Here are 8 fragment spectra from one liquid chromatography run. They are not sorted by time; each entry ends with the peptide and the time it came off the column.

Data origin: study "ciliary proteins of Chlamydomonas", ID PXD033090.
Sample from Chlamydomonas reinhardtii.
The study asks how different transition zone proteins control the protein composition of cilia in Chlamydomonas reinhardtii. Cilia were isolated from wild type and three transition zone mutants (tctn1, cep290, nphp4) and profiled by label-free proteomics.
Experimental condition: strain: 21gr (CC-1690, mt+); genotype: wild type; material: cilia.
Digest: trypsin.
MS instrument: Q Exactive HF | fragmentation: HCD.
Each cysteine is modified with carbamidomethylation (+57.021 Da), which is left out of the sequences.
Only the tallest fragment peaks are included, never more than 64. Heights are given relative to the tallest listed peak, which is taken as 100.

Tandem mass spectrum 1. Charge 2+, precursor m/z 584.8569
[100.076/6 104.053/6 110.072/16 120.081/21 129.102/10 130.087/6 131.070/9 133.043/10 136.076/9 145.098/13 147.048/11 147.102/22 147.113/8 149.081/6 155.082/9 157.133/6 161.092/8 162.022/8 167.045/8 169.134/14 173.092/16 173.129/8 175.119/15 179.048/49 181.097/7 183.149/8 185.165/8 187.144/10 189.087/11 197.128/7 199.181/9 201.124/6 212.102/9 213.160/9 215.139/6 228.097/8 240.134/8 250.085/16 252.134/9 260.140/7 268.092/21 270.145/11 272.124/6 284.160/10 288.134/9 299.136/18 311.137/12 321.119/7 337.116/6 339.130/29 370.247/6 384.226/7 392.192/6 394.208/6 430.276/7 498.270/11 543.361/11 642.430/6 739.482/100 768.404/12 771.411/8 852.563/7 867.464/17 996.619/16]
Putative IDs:
- ATGSLPVLAALR | very strong, 99%
Ion assignments: 145.098 is a2, 155.082 is b2-18, 173.092 is b2, 175.119 is y1, 212.102 is b3-18, 299.136 is b4-18, 370.247 is y7^2+, 430.276 is y4, 543.361 is y5, 642.430 is y6, 739.482 is y7, 852.563 is y8, 996.619 is y10
tR = 112.2 min

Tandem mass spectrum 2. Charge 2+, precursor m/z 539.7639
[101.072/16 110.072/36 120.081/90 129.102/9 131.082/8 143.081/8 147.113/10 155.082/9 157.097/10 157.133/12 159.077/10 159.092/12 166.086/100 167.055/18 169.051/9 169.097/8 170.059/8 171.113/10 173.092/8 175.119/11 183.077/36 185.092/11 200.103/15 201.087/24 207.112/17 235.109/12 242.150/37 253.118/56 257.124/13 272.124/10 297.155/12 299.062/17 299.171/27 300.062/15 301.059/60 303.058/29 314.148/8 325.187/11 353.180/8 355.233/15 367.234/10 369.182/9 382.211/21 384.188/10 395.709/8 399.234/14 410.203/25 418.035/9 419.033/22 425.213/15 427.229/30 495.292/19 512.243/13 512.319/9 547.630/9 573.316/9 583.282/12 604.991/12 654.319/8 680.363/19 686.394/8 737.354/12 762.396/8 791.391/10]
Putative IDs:
- SPAQQAATASF | very strong, 99%
Ion assignments: 101.072 is immonium Q, 120.081 is immonium F, 157.097 is a2, 166.086 is y1, 185.092 is b2, 235.109 is y2-18, 253.118 is y2, 297.155 is internal PAQ, 384.188 is b4, 425.213 is internal PAQQ, 512.243 is b5, 583.282 is b6, 654.319 is b7, 737.354 is b8-18
tR = 38.9 min

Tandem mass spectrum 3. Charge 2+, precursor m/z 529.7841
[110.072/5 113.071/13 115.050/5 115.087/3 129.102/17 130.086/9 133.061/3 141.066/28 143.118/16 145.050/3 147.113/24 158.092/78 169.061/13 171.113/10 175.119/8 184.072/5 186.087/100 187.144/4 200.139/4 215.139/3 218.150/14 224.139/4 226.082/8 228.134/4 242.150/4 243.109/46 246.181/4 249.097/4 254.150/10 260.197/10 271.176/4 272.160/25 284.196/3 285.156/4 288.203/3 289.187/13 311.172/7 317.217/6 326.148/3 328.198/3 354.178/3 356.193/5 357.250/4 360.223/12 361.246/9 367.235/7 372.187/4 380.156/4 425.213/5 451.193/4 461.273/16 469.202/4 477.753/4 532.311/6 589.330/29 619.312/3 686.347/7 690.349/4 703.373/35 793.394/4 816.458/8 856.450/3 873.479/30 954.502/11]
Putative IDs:
- NAGLNGATAAAK | very strong, 99%
Ion assignments: 129.102 is y1-18, 130.086 is y1-17, 143.118 is internal GL-28, 147.113 is y1, 158.092 is a2, 169.061 is b2-17, 171.113 is internal GL, 186.087 is b2, 200.139 is y2-18, 218.150 is y2, 226.082 is b3-17, 228.134 is internal LN, 242.150 is internal AGL, 243.109 is b3, 271.176 is y3-18, 272.160 is y3-17, 285.156 is internal GLN, 289.187 is y3, 328.198 is a4, 356.193 is b4, 360.223 is y4, 461.273 is y5, 532.311 is y6, 589.330 is y7, 686.347 is y8-17, 703.373 is y8, 816.458 is y9, 856.450 is y10-17, 873.479 is y10
tR = 8.3 min

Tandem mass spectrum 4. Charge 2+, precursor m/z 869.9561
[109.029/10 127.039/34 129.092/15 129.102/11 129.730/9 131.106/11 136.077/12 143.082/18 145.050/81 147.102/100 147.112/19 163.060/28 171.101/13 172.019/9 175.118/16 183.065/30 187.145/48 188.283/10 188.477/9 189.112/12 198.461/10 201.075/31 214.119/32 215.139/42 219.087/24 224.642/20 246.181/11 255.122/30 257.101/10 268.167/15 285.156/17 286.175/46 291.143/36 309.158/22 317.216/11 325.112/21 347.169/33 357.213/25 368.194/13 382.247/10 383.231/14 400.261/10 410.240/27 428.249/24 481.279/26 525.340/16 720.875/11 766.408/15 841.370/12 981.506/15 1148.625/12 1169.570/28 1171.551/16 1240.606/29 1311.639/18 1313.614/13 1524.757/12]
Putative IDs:
- TLAAAAASTTNANTYAVK | very strong, 99%
Ion assignments: 129.102 is y1-18, 136.077 is immonium Y, 147.112 is y1, 187.145 is a2, 214.119 is internal AAA, 215.139 is b2, 246.181 is y2, 268.167 is b3-18, 285.156 is internal AAAA, 286.175 is b3, 317.216 is y3, 357.213 is b4, 410.240 is b5-18, 428.249 is b5, 481.279 is b6-18, 766.408 is y7, 981.506 is y9, 1169.570 is y11, 1240.606 is y12, 1311.639 is y13, 1524.757 is y16
tR = 60.7 min

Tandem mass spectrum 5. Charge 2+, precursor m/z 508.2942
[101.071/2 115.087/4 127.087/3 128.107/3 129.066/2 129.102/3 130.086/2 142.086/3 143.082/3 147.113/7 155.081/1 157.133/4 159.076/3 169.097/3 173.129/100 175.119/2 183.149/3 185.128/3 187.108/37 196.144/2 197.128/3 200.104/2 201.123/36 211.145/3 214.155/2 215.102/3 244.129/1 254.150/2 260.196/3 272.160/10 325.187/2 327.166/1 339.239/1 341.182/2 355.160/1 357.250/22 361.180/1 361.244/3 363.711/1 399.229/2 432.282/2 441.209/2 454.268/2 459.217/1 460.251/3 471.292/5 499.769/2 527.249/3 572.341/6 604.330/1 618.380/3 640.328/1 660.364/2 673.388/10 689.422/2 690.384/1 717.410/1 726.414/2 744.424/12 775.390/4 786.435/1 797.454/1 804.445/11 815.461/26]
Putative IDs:
- SLAATTNPLK | very strong, 99%
Ion assignments: 115.087 is internal AA-28, 129.102 is y1-18, 130.086 is y1-17, 143.082 is internal AA, 147.113 is y1, 157.133 is internal LA-28, 173.129 is a2, 183.149 is internal PL-28, 185.128 is internal LA, 201.123 is b2, 211.145 is internal PL, 244.129 is internal AAT, 254.150 is b3-18, 260.196 is y2, 272.160 is b3, 325.187 is b4-18, 339.239 is y3-18, 357.250 is y3, 363.711 is y7-18^2+, 399.229 is y8-18^2+, 454.268 is y4-17, 471.292 is y4, 572.341 is y5, 673.388 is y6, 726.414 is y7-18, 744.424 is y7, 797.454 is y8-18, 815.461 is y8
tR = 33.0 min

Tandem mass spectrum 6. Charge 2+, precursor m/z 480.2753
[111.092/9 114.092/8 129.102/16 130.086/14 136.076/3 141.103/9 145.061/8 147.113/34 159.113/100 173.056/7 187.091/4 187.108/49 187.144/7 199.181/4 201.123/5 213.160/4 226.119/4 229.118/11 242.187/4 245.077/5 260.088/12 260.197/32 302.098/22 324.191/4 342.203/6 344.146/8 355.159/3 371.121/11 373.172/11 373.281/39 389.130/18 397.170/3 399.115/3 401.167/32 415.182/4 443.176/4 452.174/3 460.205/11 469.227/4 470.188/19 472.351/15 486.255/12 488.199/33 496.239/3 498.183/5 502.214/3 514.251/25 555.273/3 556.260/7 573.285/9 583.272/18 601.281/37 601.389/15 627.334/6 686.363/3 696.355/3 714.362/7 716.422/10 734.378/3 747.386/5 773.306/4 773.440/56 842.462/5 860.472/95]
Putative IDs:
- VSGDEVLIK | very strong, 99%
Ion assignments: 129.102 is y1-18, 130.086 is y1-17, 145.061 is internal SG, 147.113 is y1, 159.113 is a2, 173.056 is internal GD, 187.108 is b2, 201.123 is internal EV-28, 213.160 is internal VL, 226.119 is b3-18, 229.118 is internal EV, 242.187 is y2-18, 245.077 is internal DE, 260.088 is internal SGD, 260.197 is y2, 302.098 is internal GDE, 324.191 is internal EVL-18, 342.203 is internal EVL, 344.146 is internal DEV, 373.281 is y3, 389.130 is internal SGDE, 401.167 is internal GDEV, 460.205 is a5, 470.188 is b5-18, 472.351 is y4, 488.199 is b5, 601.389 is y5, 716.422 is y6, 773.440 is y7, 842.462 is y8-18, 860.472 is y8
tR = 31.8 min

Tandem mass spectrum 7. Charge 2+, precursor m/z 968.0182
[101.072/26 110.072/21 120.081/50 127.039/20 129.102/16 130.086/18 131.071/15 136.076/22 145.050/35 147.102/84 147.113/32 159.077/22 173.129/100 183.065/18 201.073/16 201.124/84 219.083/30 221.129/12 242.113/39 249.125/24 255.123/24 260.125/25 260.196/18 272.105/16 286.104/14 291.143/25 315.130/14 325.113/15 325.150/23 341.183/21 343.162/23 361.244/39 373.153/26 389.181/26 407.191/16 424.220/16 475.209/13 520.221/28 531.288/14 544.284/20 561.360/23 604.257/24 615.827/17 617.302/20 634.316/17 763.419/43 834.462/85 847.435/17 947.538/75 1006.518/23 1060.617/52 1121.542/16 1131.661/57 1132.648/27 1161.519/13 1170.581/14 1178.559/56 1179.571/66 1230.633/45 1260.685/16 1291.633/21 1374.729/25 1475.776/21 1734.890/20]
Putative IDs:
- TVTGTTNEALLASDTVTLK | very strong, 99%
Ion assignments: 129.102 is y1-18, 130.086 is y1-17, 147.113 is y1, 173.129 is a2, 201.124 is b2, 242.113 is internal TGT-18, 260.125 is internal TGT, 260.196 is y2, 315.130 is internal NEA, 341.183 is b4-18, 361.244 is y3, 561.360 is y5, 763.419 is y7, 834.462 is y8, 947.538 is y9, 1060.617 is y10, 1131.661 is y11, 1260.685 is y12, 1374.729 is y13, 1475.776 is y14, 1734.890 is y17
tR = 107.5 min

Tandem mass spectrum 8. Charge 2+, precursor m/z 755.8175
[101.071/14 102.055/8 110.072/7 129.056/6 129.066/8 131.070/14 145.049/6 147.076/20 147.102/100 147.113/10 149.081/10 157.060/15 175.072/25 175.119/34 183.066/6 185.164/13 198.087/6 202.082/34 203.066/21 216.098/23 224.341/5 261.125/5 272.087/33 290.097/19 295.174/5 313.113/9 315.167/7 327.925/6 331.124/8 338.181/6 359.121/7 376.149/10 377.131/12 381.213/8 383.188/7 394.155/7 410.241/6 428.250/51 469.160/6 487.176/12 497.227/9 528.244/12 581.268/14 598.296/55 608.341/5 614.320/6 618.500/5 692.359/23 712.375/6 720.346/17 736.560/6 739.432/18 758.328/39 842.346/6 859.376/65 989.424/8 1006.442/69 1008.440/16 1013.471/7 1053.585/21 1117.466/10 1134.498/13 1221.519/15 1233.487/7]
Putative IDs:
- SSDSQFTCPYYR | very strong, 99%
Ion assignments: 101.071 is immonium Q, 147.076 is a2, 157.060 is b2-18, 175.072 is b2, 175.119 is y1, 198.087 is internal SQ-18, 203.066 is internal SD, 216.098 is internal SQ, 261.125 is internal PY, 272.087 is b3-18, 290.097 is b3, 313.113 is internal DSQ-18, 331.124 is internal DSQ, 338.181 is y2, 359.121 is b4-18, 377.131 is b4, 487.176 is b5-18, 581.268 is y4-17, 598.296 is y4, 758.328 is y5, 842.346 is y6-17, 859.376 is y6, 989.424 is y7-17, 1006.442 is y7, 1117.466 is y8-17, 1134.498 is y8, 1221.519 is y9
tR = 49.0 min